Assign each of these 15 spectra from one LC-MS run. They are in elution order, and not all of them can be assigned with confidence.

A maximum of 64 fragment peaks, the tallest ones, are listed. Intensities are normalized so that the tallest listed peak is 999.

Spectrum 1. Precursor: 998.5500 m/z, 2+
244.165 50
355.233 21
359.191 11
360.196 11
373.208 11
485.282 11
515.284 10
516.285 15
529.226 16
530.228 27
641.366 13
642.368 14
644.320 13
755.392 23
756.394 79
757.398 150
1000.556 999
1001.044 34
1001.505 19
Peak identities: no assignments
First choice: unidentified

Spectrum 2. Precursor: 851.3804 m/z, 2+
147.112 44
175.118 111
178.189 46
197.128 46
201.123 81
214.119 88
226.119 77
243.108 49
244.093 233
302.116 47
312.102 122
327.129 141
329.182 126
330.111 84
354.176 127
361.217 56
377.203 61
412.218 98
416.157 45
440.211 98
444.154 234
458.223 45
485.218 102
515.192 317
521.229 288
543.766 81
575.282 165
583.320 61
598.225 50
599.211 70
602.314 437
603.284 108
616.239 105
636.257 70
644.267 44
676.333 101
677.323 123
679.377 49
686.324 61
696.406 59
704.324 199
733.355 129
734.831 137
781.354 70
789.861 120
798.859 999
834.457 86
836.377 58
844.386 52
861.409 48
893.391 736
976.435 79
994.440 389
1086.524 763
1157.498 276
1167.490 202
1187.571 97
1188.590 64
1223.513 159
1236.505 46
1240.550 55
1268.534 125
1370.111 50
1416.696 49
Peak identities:
mz,ion
147.112,y1
377.203,y3
602.314,y5
733.355,y6
861.409,y7
1086.524,y9
543.766,y9++
1187.571,y10
330.111,b3
444.154,b4
515.192,b5
616.239,b6
844.386,y7-NH3
312.102,b3-H2O
598.225,b6-H2O
599.211,b6-NH3
302.116,a3
416.157,a4
354.176,internal PQQ
485.218,internal PQQM
First choice: C(+39.99)SVNATPQQMPQTEK (fair, 70%)

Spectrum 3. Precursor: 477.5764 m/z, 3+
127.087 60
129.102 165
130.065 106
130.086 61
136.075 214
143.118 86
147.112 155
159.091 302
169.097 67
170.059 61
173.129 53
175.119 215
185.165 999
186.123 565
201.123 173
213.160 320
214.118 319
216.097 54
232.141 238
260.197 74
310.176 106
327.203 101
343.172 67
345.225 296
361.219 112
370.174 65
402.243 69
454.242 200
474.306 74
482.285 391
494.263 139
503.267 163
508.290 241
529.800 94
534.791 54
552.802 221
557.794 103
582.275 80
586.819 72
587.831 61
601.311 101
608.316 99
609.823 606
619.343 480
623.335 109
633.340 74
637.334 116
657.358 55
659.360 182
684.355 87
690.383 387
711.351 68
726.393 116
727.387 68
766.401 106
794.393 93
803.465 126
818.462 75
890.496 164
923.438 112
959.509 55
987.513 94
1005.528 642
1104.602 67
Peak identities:
mz,ion
175.119,y1
232.141,y2
345.225,y3
508.290,y4
637.334,y5
454.242,b4
608.316,b6
794.393,b7
923.438,b8
766.401,a7
136.075,imm Y
159.091,imm W
First choice: (-18.01)-ESVRPGWEYIGR (speculative, 30%)

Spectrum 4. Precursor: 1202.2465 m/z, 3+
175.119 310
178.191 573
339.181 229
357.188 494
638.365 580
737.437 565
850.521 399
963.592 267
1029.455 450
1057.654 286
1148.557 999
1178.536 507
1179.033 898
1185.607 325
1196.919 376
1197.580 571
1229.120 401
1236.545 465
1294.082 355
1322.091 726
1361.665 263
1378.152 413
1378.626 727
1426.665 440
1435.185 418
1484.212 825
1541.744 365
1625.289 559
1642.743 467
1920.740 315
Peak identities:
mz,ion
175.119,y1
1148.557,y11
1642.743,y15
1029.455,y18++
1178.536,y21++
1484.212,y27++
357.188,b3
638.365,b6
737.437,b7
850.521,b8
963.592,b9
1229.120,b22++
339.181,b3-H2O
1179.033,y21++ M+1
First choice: KNNPAIVIIGNN(+0.98)GQIHYDHQNDGASQALASC(+57.02)QR (good, 85%)
Monoisotopic mass: 3603.7237 Da; Source protein: Protein ERGIC-53 (LMAN1, P49257)

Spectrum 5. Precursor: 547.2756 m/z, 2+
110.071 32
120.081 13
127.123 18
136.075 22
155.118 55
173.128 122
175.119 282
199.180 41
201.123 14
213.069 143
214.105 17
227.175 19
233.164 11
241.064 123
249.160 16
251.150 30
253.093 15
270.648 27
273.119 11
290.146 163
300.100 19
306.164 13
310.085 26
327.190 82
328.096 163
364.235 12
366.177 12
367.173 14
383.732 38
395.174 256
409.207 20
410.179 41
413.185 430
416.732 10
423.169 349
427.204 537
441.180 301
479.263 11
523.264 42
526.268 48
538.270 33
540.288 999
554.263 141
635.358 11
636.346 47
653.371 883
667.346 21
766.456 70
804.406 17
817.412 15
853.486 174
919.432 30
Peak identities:
mz,ion
175.119,y1
290.146,y2
427.204,y3
540.288,y4
270.648,y4++
653.371,y5
327.190,y5++
766.456,y6
383.732,y6++
853.486,y7
241.064,b2
328.096,b3
441.180,b4
554.263,b5
667.346,b6
804.406,b7
919.432,b8
273.119,y2-NH3
410.179,y3-NH3
523.264,y4-NH3
635.358,y5-H2O
636.346,y5-NH3
310.085,b3-H2O
423.169,b4-H2O
213.069,a2
300.100,a3
413.185,a4
526.268,a5
538.270,precursor-H2O++
173.128,internal SI-CO
199.180,internal II-CO
201.123,internal SI
227.175,internal II
251.150,internal LH
253.093,internal HD
364.235,internal ILH
366.177,internal LHD
479.263,internal ILHD
110.071,imm H
First choice: C(+39.99)PSIILHDR (fair, 75%)

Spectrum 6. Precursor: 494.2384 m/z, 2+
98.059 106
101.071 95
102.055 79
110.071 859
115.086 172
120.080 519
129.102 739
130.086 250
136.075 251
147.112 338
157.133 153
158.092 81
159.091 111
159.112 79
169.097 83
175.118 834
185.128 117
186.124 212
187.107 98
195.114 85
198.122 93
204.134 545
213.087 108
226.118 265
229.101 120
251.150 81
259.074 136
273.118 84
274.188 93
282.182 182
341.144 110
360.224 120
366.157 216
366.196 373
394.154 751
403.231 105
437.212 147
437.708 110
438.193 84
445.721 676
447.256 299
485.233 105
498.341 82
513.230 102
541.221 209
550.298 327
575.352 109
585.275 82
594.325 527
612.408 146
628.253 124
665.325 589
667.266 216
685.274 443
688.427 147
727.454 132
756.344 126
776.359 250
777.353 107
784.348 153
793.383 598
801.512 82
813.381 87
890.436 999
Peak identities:
mz,ion
147.112,y1
204.134,y2
360.224,y4
447.256,y5
594.325,y6
366.196,y7++
394.154,b3
541.221,b4
628.253,b5
685.274,b6
784.348,b7
129.102,y1-H2O
130.086,y1-NH3
186.124,y2-H2O
187.107,y2-NH3
667.266,b6-H2O
229.101,a2
366.157,a3
513.230,a4
756.344,a7
485.233,precursor-H2O++
110.071,imm H
120.080,imm F
First choice: C(+39.99)LHFSGVGK (fair, 75%)

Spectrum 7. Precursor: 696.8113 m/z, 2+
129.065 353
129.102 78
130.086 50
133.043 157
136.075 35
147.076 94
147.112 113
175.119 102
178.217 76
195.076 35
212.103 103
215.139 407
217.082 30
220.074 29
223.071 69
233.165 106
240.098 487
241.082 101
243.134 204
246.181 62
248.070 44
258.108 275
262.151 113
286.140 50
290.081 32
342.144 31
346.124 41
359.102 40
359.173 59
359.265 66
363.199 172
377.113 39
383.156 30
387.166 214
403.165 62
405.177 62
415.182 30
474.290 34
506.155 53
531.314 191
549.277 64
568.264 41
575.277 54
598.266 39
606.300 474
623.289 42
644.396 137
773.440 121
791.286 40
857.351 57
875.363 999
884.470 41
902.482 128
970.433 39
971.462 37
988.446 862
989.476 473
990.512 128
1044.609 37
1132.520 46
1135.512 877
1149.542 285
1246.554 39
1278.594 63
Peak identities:
mz,ion
175.119,y1
262.151,y2
363.199,y3
549.277,y4
606.300,y5
875.363,y8
988.446,y9
1135.512,y10
568.264,y10++
258.108,b2
405.177,b3
857.351,y8-H2O
970.433,y9-H2O
1246.554,y11-NH3
623.289,y11-H2O++
240.098,b2-H2O
241.082,b2-NH3
387.166,b3-H2O
286.140,internal LDG
383.156,internal LDGD(-18.01)
First choice: EQFLDGD(-18.01)GWTSR (tentative, 45%); else EQFLD(-18.01)GDGWTSR (tentative, 40%)
The doubt is over which residue is modified.
Source protein: Calreticulin (CALR, P27797)

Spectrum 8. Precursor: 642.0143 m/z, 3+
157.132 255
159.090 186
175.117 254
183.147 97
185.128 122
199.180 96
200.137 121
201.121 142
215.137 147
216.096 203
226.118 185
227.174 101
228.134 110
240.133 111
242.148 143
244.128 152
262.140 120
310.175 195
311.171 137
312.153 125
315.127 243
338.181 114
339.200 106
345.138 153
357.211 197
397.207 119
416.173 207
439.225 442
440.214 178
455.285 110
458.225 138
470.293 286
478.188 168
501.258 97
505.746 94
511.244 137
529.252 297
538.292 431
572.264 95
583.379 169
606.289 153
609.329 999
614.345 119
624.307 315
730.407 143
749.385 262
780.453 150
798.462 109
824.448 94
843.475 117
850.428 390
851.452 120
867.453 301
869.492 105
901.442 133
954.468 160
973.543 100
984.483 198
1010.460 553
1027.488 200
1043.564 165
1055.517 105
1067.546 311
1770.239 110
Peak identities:
mz,ion
175.117,y1
338.181,y2
439.225,y3
538.292,y4
609.329,y5
244.128,b2
357.211,b3
470.293,b4
583.379,b5
798.462,b7
226.118,b2-H2O
339.200,b3-H2O
780.453,b7-H2O
First choice: DKLILQSVC(+57.02)TRAVTYR with an M+1 precursor (tentative, 50%); else DKLILQ(+0.98)SVC(+57.02)TRAVTYR (tentative, 40%)
The 1 Da shift has two readings: isotope or deamidation.
Source protein: Integrin beta-8 (ITGB8, P26012)

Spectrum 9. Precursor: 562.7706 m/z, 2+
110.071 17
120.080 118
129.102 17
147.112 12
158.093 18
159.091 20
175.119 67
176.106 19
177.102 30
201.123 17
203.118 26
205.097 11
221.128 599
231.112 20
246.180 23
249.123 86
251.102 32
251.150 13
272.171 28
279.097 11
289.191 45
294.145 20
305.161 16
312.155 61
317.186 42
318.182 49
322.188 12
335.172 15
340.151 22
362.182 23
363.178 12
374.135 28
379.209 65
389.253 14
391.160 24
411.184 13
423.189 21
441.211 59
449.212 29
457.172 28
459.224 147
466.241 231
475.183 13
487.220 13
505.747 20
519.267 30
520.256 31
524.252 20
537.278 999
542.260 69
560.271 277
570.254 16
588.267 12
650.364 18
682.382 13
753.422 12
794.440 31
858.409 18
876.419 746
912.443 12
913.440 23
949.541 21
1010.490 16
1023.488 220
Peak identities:
mz,ion
175.119,y1
322.188,y2
379.209,y3
466.241,y4
537.278,y5
650.364,y6
876.419,y8
1023.488,y9
249.123,b2
475.183,b4
588.267,b5
158.093,y1-NH3
305.161,y2-NH3
362.182,y3-NH3
449.212,y4-NH3
519.267,y5-H2O
520.256,y5-NH3
858.409,y8-H2O
231.112,b2-H2O
457.172,b4-H2O
570.254,b5-H2O
221.128,a2
560.271,a5
177.102,internal GF-CO
205.097,internal GF
340.151,internal D(-18.01)EI
374.135,internal FD(-18.01)E
487.220,internal FD(-18.01)EI
120.080,imm F
First choice: TFD(-18.01)EIASGFR (fair, 80%); else TFDE(-18.01)IASGFR (speculative, 10%)
The doubt is over which residue is modified.
Source protein: Solute carrier family 2, facilitated glucose transporter member 1 (SLC2A1, P11166)

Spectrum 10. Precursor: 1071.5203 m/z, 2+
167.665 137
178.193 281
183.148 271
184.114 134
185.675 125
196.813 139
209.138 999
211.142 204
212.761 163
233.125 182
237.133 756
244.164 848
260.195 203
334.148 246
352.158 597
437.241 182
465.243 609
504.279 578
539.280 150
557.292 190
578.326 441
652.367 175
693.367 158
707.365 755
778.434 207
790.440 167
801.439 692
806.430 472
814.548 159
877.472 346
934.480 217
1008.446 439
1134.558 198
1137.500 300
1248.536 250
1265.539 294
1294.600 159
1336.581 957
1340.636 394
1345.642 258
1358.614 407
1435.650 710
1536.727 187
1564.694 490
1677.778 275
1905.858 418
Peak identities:
mz,ion
260.195,y2
1008.446,y10
1137.500,y11
1265.539,y12
1336.581,y13
1435.650,y14
1564.694,y15
1677.778,y16
1905.858,y18
237.133,b2
352.158,b3
465.243,b4
578.326,b5
707.365,b6
806.430,b7
877.472,b8
1134.558,b10
1536.727,b14
1248.536,y12-NH3
334.148,b3-H2O
209.138,a2
778.434,a7
First choice: HVDLLEVAQETD(-18.01)GFSGSDLK (speculative, 35%); else HVDLLEVAQETDGFSGSD(-18.01)LK (speculative, 20%); else HVDLLEVAQET(-18.01)DGFSGSDLK (speculative, 20%); else HVDLLEVAQETDGFS(-18.01)GSDLK (speculative, 5%)
The doubt is over which residue is modified.

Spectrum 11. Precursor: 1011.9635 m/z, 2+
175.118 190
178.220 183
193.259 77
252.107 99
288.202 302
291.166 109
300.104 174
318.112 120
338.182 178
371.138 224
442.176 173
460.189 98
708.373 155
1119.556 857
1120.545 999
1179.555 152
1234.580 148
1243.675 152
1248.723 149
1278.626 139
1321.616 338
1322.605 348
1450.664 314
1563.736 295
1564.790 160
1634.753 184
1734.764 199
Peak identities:
mz,ion
175.118,y1
338.182,y2
708.373,y5
1119.556,y8
1234.580,y9
1321.616,y10
1450.664,y11
1563.736,y12
1634.753,y13
318.112,b3
460.189,b5
300.104,b3-H2O
371.138,b4-H2O
442.176,b5-H2O
First choice: EGMAALQ(+0.98)SDPWQQELYR (good, 95%)
Monoisotopic mass: 2021.9153 Da; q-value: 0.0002; Source protein: Very long-chain specific acyl-CoA dehydrogenase, mitochondrial (ACADVL, P49748)

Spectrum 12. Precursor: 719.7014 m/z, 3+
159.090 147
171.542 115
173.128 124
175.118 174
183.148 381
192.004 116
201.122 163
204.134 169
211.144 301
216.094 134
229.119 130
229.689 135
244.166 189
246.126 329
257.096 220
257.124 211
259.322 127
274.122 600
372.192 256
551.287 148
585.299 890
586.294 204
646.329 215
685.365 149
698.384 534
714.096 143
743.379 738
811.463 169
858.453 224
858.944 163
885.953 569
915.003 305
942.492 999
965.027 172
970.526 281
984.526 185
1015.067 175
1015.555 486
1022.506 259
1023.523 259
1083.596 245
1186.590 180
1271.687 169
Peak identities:
mz,ion
204.134,y2
585.299,y7
698.384,y8
811.463,y9
1015.555,y11
885.953,y18++
942.492,y19++
1022.506,y20++
274.122,b2
246.126,a2
First choice: LC(+57.02)LGVRPGEC(+57.02)FGLLGVN(-17.03)GAGK (speculative, 35%)

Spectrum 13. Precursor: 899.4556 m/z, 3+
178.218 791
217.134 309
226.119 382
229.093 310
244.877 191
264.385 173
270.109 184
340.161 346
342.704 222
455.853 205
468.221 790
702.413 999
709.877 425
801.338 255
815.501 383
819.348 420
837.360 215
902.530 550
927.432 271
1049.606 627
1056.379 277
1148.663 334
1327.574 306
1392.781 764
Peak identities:
mz,ion
702.413,y7
815.501,y8
902.530,y9
1049.606,y10
1148.663,y11
1392.781,y13
837.360,b8
342.704,y7-H2O++
270.109,b3-H2O
819.348,b8-H2O
226.119,internal PQ
340.161,internal PQN
468.221,internal PQNQ
First choice: GTEFDSSLPQNQPFVFSLGTGQVIK (good, 90%)
Monoisotopic mass: 2695.3493 Da; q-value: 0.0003; Source protein: Peptidyl-prolyl cis-trans isomerase FKBP2 (FKBP2, P26885)

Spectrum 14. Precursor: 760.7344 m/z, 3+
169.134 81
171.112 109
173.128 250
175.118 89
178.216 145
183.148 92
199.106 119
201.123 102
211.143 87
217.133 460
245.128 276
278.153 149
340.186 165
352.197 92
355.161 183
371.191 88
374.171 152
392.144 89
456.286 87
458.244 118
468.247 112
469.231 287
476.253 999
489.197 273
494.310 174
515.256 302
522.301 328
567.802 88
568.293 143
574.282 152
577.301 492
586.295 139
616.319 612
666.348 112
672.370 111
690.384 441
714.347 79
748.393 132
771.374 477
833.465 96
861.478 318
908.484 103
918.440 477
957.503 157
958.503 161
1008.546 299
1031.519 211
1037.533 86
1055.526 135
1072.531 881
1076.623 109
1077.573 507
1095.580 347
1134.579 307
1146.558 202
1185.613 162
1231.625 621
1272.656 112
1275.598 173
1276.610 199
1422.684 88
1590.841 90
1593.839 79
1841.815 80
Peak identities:
mz,ion
278.153,y2
476.253,y4
577.301,y5
690.384,y6
957.503,y9
1072.531,y10
1185.613,y11
1272.656,y12
171.112,b2
522.301,b5
748.393,b7
861.478,b8
1008.546,b9
1095.580,b10
458.244,y4-H2O
672.370,y6-H2O
1077.573,b10-H2O
494.310,a5
173.128,internal SI-CO
199.106,internal TP
201.123,internal SI
340.186,internal PEL
352.197,internal TLH
574.282,internal PELFS
958.503,y9 M+1
First choice: GITLHPELFSIDN(-17.03)GLLTPTMK (fair, 70%)

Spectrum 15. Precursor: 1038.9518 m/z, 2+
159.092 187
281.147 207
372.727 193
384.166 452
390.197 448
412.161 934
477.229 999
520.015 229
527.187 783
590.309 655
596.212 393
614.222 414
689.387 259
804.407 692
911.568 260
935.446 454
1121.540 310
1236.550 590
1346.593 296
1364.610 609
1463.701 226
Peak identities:
mz,ion
390.197,y4
477.229,y5
590.309,y6
689.387,y7
804.407,y8
935.446,y9
1121.540,y10
1236.550,y11
1364.610,y12
412.161,b4
527.187,b5
614.222,b6
1346.593,y12-H2O
596.212,b6-H2O
384.166,a4
159.092,imm W
First choice: (-18.01)-EGGWDSVQDWMDVLSGGEK (fair, 75%)

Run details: Sample origin: Homo sapiens. Recorded for this sample: material: retinal pigment epithelium, organelle-enriched fraction; clinical group: no AMD (Minnesota Grading System stage 1). Proteolysis: trypsin. Tandem mass spectra were obtained on Orbitrap Fusion Lumos.